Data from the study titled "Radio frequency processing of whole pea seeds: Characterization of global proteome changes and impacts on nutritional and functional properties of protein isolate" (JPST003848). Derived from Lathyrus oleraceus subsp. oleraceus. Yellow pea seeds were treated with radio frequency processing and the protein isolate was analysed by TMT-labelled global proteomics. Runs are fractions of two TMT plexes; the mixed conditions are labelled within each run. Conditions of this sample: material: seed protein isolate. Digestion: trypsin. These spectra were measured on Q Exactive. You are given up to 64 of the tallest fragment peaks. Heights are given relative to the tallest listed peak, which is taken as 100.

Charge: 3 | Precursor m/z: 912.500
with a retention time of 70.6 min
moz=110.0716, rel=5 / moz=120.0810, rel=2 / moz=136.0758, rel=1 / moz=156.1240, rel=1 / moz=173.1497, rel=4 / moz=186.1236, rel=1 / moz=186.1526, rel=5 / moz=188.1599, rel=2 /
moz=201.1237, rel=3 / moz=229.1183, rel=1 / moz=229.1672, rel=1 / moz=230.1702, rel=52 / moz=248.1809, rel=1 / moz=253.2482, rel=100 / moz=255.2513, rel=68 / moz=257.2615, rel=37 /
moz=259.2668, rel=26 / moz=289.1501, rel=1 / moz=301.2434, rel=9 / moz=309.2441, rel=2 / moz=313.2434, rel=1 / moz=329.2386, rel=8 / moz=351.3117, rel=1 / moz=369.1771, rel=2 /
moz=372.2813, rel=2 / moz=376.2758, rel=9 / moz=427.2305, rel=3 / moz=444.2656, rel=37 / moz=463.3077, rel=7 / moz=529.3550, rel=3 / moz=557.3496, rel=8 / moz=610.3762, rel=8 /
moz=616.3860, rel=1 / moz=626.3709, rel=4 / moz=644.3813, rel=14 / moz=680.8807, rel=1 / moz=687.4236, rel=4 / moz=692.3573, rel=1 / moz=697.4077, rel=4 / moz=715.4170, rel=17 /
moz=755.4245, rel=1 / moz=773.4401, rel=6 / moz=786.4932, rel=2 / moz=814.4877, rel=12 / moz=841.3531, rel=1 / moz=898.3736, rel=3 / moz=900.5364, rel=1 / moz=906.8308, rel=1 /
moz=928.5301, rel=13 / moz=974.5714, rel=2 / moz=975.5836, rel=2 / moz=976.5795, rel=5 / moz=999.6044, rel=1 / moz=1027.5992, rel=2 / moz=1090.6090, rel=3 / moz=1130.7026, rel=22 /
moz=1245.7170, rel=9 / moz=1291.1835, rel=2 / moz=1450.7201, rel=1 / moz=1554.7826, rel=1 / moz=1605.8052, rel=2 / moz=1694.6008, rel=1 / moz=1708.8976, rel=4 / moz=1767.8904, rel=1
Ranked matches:
1) (+229.16)-VDISAVNVSNFDDK(+229.16)YFSK(+229.16) | 0.99
Modified residues: a TMT 6/10/11-plex tag on the N-terminus, a TMT 6/10/11-plex tag on K14 and a TMT 6/10/11-plex tag on K18; Formula: C116[13C]12H198N25[15N]3O37; Intensity explained: 48%; Cleavages seen: 15 of 17; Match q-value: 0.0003
Peak annotations: imm F at 120.0810, imm Y at 136.0758, whole tag at 230.1702, a1 at 301.2434, b1 at 329.2386, y1 at 376.2758, b2 at 444.2656, y2 at 463.3077, a3 at 529.3550, b3 at 557.3496, y3 at 610.3762, a4 at 616.3860, b4-H2O at 626.3709, b4 at 644.3813, y7^2 at 680.8807, a5 at 687.4236, b5-H2O at 697.4077, b5 at 715.4170, y4-H2O at 755.4245, y4 at 773.4401, a6 at 786.4932, b6 at 814.4877, a7 at 900.5364, precursor-NH3^3 at 906.8308, b7 at 928.5301, a8 at 999.6044, b8 at 1027.5992, y5 at 1130.7026, y6 at 1245.7170, b13 at 1605.8052, y10 at 1708.8976